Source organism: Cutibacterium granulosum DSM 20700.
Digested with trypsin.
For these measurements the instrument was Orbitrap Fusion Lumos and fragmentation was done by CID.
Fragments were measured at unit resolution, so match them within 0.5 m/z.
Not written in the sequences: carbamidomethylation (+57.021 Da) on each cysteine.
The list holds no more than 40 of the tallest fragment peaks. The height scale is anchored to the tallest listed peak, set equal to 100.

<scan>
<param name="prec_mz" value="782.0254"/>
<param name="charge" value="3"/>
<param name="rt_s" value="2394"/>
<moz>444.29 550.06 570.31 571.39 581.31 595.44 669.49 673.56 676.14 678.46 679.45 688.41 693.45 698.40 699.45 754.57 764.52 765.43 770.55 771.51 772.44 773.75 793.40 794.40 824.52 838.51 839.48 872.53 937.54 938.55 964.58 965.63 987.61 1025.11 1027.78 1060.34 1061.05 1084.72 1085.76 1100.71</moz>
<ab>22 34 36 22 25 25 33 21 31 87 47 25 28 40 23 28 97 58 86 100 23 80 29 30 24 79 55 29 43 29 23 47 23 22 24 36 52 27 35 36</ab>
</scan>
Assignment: PQACIQCGNCAFVCPHGVIR, firm
Mass error: +2.2 ppm
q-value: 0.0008
Annotation:
y4	444.29
b5	570.31
y5	581.31
b10++	595.44
y6	678.46
y6 isotope	679.45
b6	698.40
b6 isotope	699.45
y7	838.51
y7 isotope	839.48
y8	937.54
y8 isotope	938.55
y18++	1060.34
y9	1084.72
b19++	1085.76